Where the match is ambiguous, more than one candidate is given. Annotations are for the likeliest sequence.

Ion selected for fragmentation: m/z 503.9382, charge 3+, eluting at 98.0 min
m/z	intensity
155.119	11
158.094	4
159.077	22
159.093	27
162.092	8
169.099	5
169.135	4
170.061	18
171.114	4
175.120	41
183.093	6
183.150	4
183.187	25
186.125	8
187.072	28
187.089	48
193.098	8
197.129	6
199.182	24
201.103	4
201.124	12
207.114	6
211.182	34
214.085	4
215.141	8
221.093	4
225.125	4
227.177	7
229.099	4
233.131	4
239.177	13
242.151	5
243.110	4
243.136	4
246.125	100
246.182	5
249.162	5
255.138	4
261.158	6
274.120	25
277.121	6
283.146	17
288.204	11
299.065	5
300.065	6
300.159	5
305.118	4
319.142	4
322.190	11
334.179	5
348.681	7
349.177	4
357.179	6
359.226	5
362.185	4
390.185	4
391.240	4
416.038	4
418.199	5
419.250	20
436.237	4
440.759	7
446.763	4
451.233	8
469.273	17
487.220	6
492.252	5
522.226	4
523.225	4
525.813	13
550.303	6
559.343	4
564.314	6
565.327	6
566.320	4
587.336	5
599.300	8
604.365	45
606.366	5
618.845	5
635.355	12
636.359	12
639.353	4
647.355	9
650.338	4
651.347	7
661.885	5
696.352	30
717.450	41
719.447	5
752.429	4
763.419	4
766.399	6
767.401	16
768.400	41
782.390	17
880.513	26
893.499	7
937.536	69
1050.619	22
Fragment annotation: y1-NH3 158.094, GE-CO internal 159.077, imm(W) 159.093, LG internal 171.114, y1 175.120, GE internal 187.072, GY-CO internal 193.098, EL-CO internal 215.141, GY internal 221.093, EL-H2O internal 225.125, EL internal 243.136, a2 246.125, b2 274.120, y2 288.204, GEL internal 300.159, LGY internal 334.179, GELG internal 357.179, y5²⁺ 359.226, y3 419.250, y6²⁺ 440.759, y7²⁺ 469.273, y8²⁺ 525.813, y4-NH3 587.336, y4 604.365, y10²⁺ 618.845, y5 717.450, y6 880.513, y7 937.536, y8 1050.619
Interpretation: SWGELGYIK[+57.0215]MIR (90%)
Precursor mass error: +7.8 ppm | Cleavages seen: 9 of 11 | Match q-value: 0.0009 | Observed mass: 1508.793 Da

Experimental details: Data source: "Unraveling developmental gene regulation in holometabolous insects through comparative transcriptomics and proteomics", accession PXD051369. Organism of origin: Bombyx mori. Experimental condition: material: whole animal; time: egg, freshly laid (white); stage: egg. Digestion protease: trypsin. Instrument: Orbitrap Exploris 480; fragmentation: HCD.